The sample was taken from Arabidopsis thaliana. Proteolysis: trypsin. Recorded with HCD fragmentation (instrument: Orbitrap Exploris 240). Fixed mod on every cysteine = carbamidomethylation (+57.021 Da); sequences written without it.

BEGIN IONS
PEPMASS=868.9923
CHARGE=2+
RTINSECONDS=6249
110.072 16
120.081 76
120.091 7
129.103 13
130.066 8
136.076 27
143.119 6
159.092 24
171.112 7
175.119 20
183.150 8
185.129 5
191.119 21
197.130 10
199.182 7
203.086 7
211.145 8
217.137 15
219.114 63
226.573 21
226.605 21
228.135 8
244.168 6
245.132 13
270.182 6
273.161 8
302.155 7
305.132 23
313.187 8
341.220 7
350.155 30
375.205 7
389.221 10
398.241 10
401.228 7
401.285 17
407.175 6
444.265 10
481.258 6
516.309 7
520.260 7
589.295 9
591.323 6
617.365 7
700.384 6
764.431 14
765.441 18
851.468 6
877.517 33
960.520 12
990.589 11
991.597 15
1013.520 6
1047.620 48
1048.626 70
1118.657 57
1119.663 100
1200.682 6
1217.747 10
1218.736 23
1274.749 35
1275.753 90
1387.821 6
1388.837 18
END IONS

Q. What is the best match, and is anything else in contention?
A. FAMLGVAGILFTDLLR
Probability: 99%
Also possible: none

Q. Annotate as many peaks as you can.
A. {"y1": 175.119, "y3": 401.285, "y4": 516.309, "y5": 617.365, "y6": 764.431, "y7": 877.517, "y8": 990.589, "y9": 1047.620, "y10": 1118.657, "y11": 1217.747, "y12": 1274.749, "y13": 1387.821, "b2": 219.114, "b3": 350.155, "b5": 520.260, "y11-NH3": 1200.682, "a2": 191.119, "GVA internal": 228.135, "LGV internal": 270.182, "MLG internal": 302.155, "LGVA internal": 341.220, "F immonium": 120.081}

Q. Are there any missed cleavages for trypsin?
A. The peptide contains none.

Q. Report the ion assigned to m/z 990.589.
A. The ion at m/z 990.589 is y8, corresponding to the last 8 residues (ILFTDLLR), charge 1+.